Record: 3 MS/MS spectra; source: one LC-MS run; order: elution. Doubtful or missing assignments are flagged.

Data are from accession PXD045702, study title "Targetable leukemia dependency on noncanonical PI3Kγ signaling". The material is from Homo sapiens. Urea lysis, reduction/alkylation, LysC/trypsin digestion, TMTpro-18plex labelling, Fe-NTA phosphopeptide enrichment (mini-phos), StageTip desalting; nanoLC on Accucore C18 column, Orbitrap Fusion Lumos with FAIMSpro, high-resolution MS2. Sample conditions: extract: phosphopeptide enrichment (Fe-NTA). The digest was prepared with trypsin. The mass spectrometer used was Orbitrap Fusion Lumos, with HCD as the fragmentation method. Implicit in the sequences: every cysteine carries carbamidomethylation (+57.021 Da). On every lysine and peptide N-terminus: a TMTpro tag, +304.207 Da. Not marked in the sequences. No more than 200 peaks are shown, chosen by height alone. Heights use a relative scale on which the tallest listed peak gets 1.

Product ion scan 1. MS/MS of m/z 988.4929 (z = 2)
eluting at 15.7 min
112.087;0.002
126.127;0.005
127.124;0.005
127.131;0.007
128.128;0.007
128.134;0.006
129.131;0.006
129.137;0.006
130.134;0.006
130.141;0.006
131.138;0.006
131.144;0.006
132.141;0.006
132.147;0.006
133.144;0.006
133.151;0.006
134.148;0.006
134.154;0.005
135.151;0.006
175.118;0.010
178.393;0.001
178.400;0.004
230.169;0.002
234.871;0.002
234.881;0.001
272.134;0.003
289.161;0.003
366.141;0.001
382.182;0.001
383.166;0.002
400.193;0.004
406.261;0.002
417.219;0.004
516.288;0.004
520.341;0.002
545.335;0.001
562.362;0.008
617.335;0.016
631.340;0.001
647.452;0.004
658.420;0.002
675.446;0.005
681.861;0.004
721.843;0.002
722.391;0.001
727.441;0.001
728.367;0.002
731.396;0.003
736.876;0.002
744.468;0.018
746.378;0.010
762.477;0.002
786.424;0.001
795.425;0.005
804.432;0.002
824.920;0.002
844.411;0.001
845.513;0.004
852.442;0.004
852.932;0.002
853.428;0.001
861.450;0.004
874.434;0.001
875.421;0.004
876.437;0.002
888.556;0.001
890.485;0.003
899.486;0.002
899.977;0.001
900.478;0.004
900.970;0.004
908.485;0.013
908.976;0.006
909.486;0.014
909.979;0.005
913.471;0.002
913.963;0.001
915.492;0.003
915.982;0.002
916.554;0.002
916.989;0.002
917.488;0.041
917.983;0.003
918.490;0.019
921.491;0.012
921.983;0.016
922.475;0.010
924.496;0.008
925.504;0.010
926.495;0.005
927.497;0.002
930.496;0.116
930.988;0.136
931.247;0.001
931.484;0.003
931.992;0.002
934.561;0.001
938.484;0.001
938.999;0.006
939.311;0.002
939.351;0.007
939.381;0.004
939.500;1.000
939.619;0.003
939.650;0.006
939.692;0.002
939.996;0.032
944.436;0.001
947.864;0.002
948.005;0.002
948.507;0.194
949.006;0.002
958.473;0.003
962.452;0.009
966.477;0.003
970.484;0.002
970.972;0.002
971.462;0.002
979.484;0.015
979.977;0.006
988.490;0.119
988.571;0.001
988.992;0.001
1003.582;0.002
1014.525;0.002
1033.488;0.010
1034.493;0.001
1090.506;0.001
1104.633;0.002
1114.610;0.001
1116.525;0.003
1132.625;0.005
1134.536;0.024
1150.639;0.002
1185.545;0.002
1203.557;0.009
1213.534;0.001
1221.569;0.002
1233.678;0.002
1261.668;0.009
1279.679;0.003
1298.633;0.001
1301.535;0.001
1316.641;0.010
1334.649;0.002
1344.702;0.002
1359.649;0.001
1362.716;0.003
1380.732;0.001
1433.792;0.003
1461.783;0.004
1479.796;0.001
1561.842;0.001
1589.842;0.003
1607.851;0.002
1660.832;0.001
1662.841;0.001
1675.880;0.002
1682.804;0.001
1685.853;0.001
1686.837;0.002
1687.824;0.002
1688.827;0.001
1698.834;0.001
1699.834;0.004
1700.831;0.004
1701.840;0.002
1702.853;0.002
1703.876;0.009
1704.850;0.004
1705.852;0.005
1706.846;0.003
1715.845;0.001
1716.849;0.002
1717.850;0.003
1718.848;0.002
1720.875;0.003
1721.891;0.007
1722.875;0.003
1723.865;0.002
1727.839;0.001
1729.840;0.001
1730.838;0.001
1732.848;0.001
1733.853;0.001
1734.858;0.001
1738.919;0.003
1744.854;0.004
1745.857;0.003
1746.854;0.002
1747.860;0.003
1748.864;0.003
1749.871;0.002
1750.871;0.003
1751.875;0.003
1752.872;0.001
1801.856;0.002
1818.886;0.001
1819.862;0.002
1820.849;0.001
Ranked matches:
- TRLS(ph)TASEETVQNR, 80%
- T(ph)RLSTASEETVQNR, 5%
- something unlisted, 15%
Precursor neutral mass: 1974.971 Da
Explained peaks (best match): 175.118: y1; 289.161: y2; 417.219: y3; 516.288: y4; 617.335: y5; 746.378: y6; 875.421: y7; 962.452: y8; 1033.488: y9; 1134.536: y10; 1301.535: y11; 406.261: b1; 562.362: b2; 675.446: b3; 1014.525: b6; 1359.649: b9; 844.411: b12 2+; 1801.856: b13; 272.134: y2-NH3; 400.193: y3-NH3; 728.367: y6-H2O; 944.436: y8-H2O; 1116.525: y10-H2O; 1203.557: y11-H3PO4; 1316.641: y12-H3PO4; 736.876: y13-H3PO4 2+; 545.335: b2-NH3; 658.420: b3-NH3; 744.468: b4-H3PO4; 845.513: b5-H3PO4; 916.554: b6-H3PO4; 1003.582: b7-H3PO4; 1132.625: b8-H3PO4; 1261.668: b9-H3PO4; 631.340: b9-H3PO4 2+; 1362.716: b10-H3PO4; 681.861: b10-H3PO4 2+; 721.843: b10-H2O 2+; 1461.783: b11-H3PO4; 731.396: b11-H3PO4 2+; 1589.842: b12-H3PO4; 795.425: b12-H3PO4 2+; 1703.876: b13-H3PO4; 852.442: b13-H3PO4 2+; 647.452: a3; 939.500: precursor-H3PO4 2+; 979.484: precursor-H2O 2+; 988.490: precursor 2+; 112.087: Imm-R-NH3; 126.127: tag reporter; 127.124: tag reporter; 127.131: tag reporter; 128.128: tag reporter; 128.134: tag reporter; 129.131: tag reporter; 129.137: tag reporter; 130.134: tag reporter; 130.141: tag reporter; 131.138: tag reporter; 131.144: tag reporter; 132.141: tag reporter; 132.147: tag reporter; 133.144: tag reporter; 133.151: tag reporter; 134.148: tag reporter; 134.154: tag reporter; 135.151: tag reporter; 988.992: precursor 2+ isotope; 1034.493: y9 isotope

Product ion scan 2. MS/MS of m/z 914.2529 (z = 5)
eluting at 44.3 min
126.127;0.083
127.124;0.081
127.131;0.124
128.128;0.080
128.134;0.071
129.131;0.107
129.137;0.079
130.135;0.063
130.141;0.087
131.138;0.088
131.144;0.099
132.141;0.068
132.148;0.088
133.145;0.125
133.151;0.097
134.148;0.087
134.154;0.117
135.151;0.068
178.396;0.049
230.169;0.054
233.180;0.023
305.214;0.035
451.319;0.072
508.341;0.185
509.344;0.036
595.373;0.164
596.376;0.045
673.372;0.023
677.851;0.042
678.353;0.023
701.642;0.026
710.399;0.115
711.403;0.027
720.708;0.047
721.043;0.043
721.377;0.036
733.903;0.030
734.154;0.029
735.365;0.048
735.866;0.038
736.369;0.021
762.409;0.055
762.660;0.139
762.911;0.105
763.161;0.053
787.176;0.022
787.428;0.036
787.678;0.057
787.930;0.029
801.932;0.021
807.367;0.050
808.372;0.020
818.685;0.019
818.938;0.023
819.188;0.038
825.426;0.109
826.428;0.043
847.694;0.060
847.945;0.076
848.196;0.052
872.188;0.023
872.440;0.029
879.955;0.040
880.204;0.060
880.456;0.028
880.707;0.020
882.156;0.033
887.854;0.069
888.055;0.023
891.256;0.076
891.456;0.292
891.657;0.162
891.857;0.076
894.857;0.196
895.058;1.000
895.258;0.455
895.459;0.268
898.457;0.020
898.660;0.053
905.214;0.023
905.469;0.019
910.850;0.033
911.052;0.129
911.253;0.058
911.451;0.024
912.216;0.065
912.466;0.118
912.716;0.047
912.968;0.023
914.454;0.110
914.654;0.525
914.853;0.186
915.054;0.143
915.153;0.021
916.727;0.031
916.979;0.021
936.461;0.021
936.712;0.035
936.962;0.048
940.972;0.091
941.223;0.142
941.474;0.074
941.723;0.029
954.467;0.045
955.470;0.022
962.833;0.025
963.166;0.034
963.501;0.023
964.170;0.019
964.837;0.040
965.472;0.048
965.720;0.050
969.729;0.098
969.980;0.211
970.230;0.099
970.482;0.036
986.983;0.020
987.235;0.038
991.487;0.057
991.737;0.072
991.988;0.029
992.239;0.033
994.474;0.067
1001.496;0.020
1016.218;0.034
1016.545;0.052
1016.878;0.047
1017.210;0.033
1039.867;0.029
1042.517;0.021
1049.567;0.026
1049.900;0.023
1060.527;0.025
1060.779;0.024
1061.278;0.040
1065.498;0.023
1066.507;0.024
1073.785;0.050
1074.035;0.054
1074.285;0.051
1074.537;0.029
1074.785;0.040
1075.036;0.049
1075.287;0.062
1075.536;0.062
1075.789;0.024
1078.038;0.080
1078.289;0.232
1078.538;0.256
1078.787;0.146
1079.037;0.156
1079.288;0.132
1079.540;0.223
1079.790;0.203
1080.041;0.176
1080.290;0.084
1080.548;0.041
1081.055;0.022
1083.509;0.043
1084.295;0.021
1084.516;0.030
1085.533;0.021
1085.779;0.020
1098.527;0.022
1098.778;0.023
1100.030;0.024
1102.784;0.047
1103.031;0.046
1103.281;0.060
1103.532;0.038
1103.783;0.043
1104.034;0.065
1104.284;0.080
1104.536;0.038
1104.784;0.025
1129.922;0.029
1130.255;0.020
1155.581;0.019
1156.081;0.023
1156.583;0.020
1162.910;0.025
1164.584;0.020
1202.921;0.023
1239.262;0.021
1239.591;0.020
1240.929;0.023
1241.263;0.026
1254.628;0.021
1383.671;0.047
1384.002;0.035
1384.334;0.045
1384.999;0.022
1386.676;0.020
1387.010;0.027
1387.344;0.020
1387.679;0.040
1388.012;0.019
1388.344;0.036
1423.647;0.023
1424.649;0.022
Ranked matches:
- EEEDKDDEEKPKIEDVGS(ph)DEEDDSGK, 90%
Monoisotopic mass: 4566.2340 Da; Precursor neutral mass: 4566.228 Da
Explained peaks: 451.319: y1; 508.341: y2; 595.373: y3; 710.399: y4; 825.426: y5; 954.467: y6; 1083.509: y7; 807.367: b4; 677.851: b6 2+; 735.365: b7 2+; 720.708: b10 3+; 1016.218: b15 3+; 936.461: y6-H2O; 1065.498: y7-H2O; 1423.647: y11-H3PO4; 1155.581: y16-H3PO4 2+; 910.850: precursor-NH3 5+; 305.214: whole tag; 126.127: tag reporter; 127.124: tag reporter; 127.131: tag reporter; 128.128: tag reporter; 128.134: tag reporter; 129.131: tag reporter; 129.137: tag reporter; 130.135: tag reporter; 130.141: tag reporter; 131.138: tag reporter; 131.144: tag reporter; 132.141: tag reporter; 132.148: tag reporter; 133.145: tag reporter; 133.151: tag reporter; 134.148: tag reporter; 134.154: tag reporter; 135.151: tag reporter; 509.344: y2 isotope; 596.376: y3 isotope; 678.353: b6 2+ isotope; 711.403: y4 isotope; 721.043: b10 3+ isotope; 721.377: b10 3+ 2nd isotope; 735.866: b7 2+ isotope; 736.369: b7 2+ 2nd isotope; 808.372: b4 isotope; 826.428: y5 isotope; 911.052: precursor-NH3 5+ isotope; 911.253: precursor-NH3 5+ 2nd isotope; 911.451: precursor-NH3 5+ 3rd isotope; 955.470: y6 isotope; 1016.545: b15 3+ isotope; 1016.878: b15 3+ 2nd isotope; 1017.210: b15 3+ 3rd isotope; 1066.507: y7-H2O isotope; 1084.516: y7 isotope; 1156.081: y16-H3PO4 2+ isotope; 1156.583: y16-H3PO4 2+ 2nd isotope; 1424.649: y11-H3PO4 isotope

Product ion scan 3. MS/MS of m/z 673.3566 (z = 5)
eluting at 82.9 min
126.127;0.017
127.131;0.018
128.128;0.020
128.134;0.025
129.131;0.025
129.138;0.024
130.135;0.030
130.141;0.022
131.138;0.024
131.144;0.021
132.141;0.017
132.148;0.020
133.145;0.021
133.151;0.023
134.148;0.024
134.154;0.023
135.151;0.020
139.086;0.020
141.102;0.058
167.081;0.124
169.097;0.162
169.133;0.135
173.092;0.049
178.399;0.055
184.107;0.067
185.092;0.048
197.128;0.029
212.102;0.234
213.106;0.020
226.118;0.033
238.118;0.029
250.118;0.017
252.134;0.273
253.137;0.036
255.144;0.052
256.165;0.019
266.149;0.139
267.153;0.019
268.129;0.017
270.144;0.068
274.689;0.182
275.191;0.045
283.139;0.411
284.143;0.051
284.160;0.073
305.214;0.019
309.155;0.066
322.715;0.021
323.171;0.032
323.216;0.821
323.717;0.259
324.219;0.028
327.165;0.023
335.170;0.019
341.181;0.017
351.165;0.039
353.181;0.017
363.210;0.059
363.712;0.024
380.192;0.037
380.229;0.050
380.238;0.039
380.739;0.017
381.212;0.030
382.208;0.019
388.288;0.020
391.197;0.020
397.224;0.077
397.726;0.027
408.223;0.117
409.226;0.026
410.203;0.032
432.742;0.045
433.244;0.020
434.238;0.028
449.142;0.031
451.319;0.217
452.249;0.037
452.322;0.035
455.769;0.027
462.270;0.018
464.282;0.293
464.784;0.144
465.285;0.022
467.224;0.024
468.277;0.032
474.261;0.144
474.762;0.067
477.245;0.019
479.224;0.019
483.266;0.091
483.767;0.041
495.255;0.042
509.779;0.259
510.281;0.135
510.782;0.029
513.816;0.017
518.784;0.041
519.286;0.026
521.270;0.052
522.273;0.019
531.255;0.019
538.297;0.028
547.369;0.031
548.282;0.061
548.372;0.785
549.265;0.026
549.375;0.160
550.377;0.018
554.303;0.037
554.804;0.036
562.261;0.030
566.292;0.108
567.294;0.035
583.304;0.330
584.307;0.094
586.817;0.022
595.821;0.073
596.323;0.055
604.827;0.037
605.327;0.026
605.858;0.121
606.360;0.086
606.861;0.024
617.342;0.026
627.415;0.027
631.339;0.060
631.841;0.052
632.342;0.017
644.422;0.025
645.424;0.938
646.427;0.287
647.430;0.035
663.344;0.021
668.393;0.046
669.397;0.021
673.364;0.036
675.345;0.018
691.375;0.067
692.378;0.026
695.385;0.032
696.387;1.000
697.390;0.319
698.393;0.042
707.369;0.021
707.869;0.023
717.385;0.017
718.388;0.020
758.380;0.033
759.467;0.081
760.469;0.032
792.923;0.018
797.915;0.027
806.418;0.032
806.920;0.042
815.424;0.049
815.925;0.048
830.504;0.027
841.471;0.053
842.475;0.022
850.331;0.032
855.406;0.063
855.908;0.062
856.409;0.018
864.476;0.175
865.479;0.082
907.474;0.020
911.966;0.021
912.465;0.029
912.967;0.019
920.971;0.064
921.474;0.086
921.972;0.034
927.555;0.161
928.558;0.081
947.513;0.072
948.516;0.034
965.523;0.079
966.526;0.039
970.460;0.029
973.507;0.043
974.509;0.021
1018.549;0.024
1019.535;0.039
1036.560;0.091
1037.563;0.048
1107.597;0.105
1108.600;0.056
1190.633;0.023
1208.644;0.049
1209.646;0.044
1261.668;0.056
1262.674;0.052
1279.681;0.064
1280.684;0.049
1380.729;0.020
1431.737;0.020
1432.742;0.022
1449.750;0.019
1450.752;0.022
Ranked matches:
- YDIPATAATATS(ph)PTPNPVPSVPANPPK, 70%
- YDIPATAATATSPT(ph)PNPVPSVPANPPK, 25%
Precursor neutral mass: 3361.747 Da
Explained peaks (best match): 451.319: y1; 548.372: y2; 274.689: y2 2+; 645.424: y3; 323.216: y3 2+; 759.467: y4; 380.238: y4 2+; 830.504: y5; 927.555: y6; 464.282: y6 2+; 513.816: y7 2+; 605.858: y9 2+; 468.277: b1; 583.304: b2; 696.387: b3; 864.476: b5; 965.523: b6; 1036.560: b7; 1107.597: b8; 1208.644: b9; 1279.681: b10; 1380.729: b11; 627.415: y3-H2O; 455.769: y6-NH3 2+; 947.513: b6-H2O; 1018.549: b7-H2O; 1190.633: b9-H2O; 1261.668: b10-H2O; 1449.750: b12-H3PO4; 668.393: a3; 141.102: int PA-CO; 167.081: int PS-H2O; 169.097: int PA; 169.133: int PV-CO; 173.092: int AT; 184.107: int PN-CO; 185.092: int PS; 197.128: int PV; 212.102: int PN; 252.134: int PAT-H2O; 266.149: int VPS-H2O; 270.144: int PAT; 283.139: int PAN; 284.160: int VPS; 309.155: int PNP; 341.181: int PATA; 380.192: int PANP; 381.212: int PVPS; 382.208: int VPAN; 408.223: int PNPV; 410.203: int PTPN; 452.249: int PSVPA; 477.245: int PANPP; 566.292: int PSVPAN; 305.214: whole tag; 126.127: tag reporter; 127.131: tag reporter; 128.128: tag reporter; 128.134: tag reporter; 129.131: tag reporter; 129.138: tag reporter; 130.135: tag reporter; 130.141: tag reporter; 131.138: tag reporter; 131.144: tag reporter; 132.141: tag reporter; 132.148: tag reporter; 133.145: tag reporter; 133.151: tag reporter; 134.148: tag reporter; 134.154: tag reporter; 135.151: tag reporter; 213.106: int PN isotope; 253.137: int PAT-H2O isotope; 267.153: int VPS-H2O isotope; 275.191: y2 2+ isotope; 284.143: int PAN isotope; 323.717: y3 2+ isotope; 324.219: y3 2+ 2nd isotope; 380.739: y4 2+ isotope; 409.226: int PNPV isotope; 452.322: y1 isotope; 464.784: y6 2+ isotope; 465.285: y6 2+ 2nd isotope; 549.375: y2 isotope; 550.377: y2 2nd isotope; 567.294: int PSVPAN isotope; 584.307: b2 isotope; 606.360: y9 2+ isotope; 606.861: y9 2+ 2nd isotope; 646.427: y3 isotope; 647.430: y3 2nd isotope; 669.397: a3 isotope; 697.390: b3 isotope; 698.393: b3 2nd isotope; 760.469: y4 isotope; 865.479: b5 isotope; 928.558: y6 isotope; 948.516: b6-H2O isotope; 966.526: b6 isotope; 1037.563: b7 isotope; 1108.600: b8 isotope; 1209.646: b9 isotope; 1262.674: b10-H2O isotope; 1280.684: b10 isotope; 1450.752: b12-H3PO4 isotope